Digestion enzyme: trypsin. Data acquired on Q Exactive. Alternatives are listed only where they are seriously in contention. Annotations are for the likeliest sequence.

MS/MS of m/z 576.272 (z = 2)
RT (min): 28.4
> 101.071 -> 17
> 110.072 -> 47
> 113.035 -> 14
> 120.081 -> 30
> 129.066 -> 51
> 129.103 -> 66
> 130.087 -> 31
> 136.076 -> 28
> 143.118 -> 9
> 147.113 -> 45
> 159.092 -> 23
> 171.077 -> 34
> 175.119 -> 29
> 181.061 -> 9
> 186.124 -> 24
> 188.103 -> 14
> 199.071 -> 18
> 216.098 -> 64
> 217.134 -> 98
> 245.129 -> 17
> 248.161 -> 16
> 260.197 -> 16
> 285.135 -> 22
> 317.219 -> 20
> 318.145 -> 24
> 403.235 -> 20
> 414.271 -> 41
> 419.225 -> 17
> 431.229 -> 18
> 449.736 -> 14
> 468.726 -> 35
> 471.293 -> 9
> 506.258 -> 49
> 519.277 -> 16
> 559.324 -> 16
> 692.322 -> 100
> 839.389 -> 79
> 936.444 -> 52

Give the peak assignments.
147.11 y1 | 248.16 y2 | 419.23 y5 | 506.26 y6 | 692.32 y8 | 839.39 y9 | 936.44 y10 | 468.73 y10^2+ | 216.10 b2 | 129.10 y1-H2O | 130.09 y1-NH3 | 199.07 b2-NH3 | 188.10 a2 | 217.13 internal PF-CO | 245.13 internal PF | 120.08 imm F

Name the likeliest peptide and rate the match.
TNPFGESGGGTK - 99%